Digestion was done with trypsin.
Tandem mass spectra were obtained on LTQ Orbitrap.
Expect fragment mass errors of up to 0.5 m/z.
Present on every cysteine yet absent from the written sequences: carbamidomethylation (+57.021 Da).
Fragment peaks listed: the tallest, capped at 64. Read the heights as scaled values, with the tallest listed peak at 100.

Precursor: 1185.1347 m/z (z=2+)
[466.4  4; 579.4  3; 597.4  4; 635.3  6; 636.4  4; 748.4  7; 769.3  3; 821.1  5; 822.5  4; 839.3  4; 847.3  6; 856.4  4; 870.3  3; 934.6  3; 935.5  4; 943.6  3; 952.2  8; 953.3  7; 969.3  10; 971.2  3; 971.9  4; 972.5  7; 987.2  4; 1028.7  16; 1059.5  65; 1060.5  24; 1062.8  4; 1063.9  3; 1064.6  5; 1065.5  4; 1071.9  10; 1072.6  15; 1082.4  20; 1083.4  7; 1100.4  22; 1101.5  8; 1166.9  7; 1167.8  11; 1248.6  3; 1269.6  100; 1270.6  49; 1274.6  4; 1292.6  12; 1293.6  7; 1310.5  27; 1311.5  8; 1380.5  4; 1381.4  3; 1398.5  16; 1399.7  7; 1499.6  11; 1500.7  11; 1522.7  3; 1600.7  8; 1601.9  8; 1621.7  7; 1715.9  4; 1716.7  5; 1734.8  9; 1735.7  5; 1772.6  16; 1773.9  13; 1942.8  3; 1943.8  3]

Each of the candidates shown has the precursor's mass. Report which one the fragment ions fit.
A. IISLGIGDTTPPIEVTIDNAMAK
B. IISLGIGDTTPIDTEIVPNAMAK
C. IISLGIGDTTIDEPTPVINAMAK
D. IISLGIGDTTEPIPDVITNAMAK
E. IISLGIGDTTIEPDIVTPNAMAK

D - IISLGIGDTTEPIPDVITNAMAK.

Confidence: 0.99
Peak labels:
748.4 y7
847.3 y8
1059.5 y10
1269.6 y12
1398.5 y13
1499.6 y14
1600.7 y15
1772.6 y17
1942.8 y19
971.9 y19++
1028.7 y20++
1071.9 y21++
597.4 b6
769.3 b8
870.3 b9
1100.4 b11
1310.5 b13
1522.7 b15
1621.7 b16
1734.8 b17
579.4 b6-H2O
1082.4 b11-H2O
1292.6 b13-H2O
1060.5 y10 isotope
1083.4 b11-H2O isotope
1101.5 b11 isotope
1270.6 y12 isotope
1311.5 b13 isotope
1399.7 y13 isotope
1500.7 y14 isotope
1601.9 y15 isotope
1735.7 b17 isotope
1943.8 y19 isotope